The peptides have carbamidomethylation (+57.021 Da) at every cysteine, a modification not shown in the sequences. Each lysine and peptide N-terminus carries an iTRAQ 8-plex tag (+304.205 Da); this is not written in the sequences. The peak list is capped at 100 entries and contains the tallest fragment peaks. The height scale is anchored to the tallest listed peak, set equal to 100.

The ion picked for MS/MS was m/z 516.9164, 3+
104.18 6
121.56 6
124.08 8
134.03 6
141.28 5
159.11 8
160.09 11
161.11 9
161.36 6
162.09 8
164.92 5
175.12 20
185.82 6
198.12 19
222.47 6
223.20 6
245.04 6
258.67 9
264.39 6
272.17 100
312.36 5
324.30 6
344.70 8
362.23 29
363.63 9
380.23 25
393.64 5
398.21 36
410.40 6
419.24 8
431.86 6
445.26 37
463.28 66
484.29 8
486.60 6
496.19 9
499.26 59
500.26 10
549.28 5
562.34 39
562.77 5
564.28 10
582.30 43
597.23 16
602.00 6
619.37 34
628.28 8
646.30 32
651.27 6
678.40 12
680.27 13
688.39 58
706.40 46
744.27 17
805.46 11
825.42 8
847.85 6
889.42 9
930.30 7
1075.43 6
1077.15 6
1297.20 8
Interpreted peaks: 175.12 [y1+ +R] | 272.17 [y2+ +P] | 496.19 [y4+ +GS(ph)] | 597.23 [y5+ +T] | 744.27 [y6+ +M(ox)] | 362.23 [b1+ +G] | 463.28 [b2+ +T] | 562.34 [b3+ +V] | 619.37 [b4+ +G] | 706.40 [b5+ +S] | 805.46 [b6+ +V] | 398.21 [y4-H3PO4+] | 499.26 [y5-H3PO4+] | 646.30 [y6-H3PO4+] | 680.27 [y6-CH4SO+] | 363.63 [y6-H2O++] | 889.42 [y9-H3PO4+] | 445.26 [b2-H2O+] | 688.39 [b5-H2O+] | 678.40 [a5+] | 500.26 [y5-H3PO4+ M+1]
Peptide: GTVGSVM(ox)TGS(ph)PR
ID confidence: near certain
Alternative assignments: none close
Modifications: oxidation on M7 and phosphorylation on S10; Formula: C53[13C]7H106N18[15N]O24PS; Precursor error: -3.1 ppm; Share of listed intensity explained: 66%

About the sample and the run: The sample was taken from Phaeodactylum tricornutum. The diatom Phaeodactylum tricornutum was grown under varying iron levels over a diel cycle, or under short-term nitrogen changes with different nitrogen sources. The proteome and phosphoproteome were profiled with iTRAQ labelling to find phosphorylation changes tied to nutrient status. Acquisition instrument: LTQ Orbitrap Velos.